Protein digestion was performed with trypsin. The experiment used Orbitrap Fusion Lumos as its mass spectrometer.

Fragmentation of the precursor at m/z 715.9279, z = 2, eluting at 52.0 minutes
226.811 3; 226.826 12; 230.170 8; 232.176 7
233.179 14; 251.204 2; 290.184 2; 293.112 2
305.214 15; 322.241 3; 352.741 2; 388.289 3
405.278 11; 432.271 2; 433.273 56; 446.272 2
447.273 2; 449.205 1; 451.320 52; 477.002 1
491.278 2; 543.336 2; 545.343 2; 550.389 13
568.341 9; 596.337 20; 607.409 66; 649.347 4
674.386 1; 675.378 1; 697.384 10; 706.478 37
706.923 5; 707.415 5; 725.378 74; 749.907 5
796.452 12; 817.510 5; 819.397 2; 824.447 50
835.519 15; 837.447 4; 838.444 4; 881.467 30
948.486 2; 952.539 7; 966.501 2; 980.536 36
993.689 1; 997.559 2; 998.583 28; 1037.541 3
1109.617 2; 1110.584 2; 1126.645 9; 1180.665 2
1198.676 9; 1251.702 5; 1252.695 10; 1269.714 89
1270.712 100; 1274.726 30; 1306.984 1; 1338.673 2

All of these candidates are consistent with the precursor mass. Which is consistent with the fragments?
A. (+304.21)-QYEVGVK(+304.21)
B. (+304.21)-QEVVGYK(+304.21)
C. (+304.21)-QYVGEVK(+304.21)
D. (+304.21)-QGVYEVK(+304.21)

Which one? A, (+304.21)-QYEVGVK(+304.21).

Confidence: 99%
Fragment matches: 725.378 = b3, 607.409 = y3, 433.273 = b1, 451.320 = y1, 824.447 = b4, 706.478 = y4, 980.536 = b6, 881.467 = b5, 998.583 = y6, 596.337 = b2, 835.519 = y5, 305.214 = tag ion, 550.389 = y2, 796.452 = a4, 405.278 = a1, 697.384 = a3, 568.341 = a2, 952.539 = a6, 817.510 = y5-H2O, 706.923 = precursor-H2O 2+, 707.415 = precursor-NH3 2+, 491.278 = y6-NH3 2+, 293.112 = YE internal, 449.205 = YEVG internal